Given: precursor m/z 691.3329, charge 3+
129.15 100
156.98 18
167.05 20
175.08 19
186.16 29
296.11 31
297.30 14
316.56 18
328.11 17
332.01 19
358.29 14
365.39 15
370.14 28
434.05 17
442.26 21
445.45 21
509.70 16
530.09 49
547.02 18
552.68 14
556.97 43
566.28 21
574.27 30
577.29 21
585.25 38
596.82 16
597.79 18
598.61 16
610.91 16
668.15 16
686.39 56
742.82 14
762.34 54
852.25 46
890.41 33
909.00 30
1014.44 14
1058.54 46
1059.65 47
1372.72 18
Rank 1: AGKLDSEPSEPAKENQESR
Reliability: probable, 90%
Backbone bonds with an ion: 6 of 18
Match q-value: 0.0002
Measured neutral mass: 2070.977 Da
Order taken from the database: A1-L4, D5-E7, P8-E10, P11-A12, E14-S18
Identified fragments: 129.15 b2 or b3 2+, 175.08 y1, 370.14 b4, 530.09 y9 2+ or y14 3+, 585.25 y10-H2O 2+, 686.39 y12 2+, 762.34 y6, 852.25 y15 2+, 890.41 y7, 1014.44 b10, 1058.54 y9

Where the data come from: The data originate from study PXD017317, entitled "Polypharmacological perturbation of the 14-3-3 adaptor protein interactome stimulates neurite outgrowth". The sample analysed here came from Rattus norvegicus. The sample: material: cortical neuron lysate; time: 7 days in vitro; extract: GST-14-3-3 epsilon pull-down. The proteins had been digested by trypsin. Measured on Orbitrap Fusion. Fragment masses are of low resolution, good to about 0.5 m/z.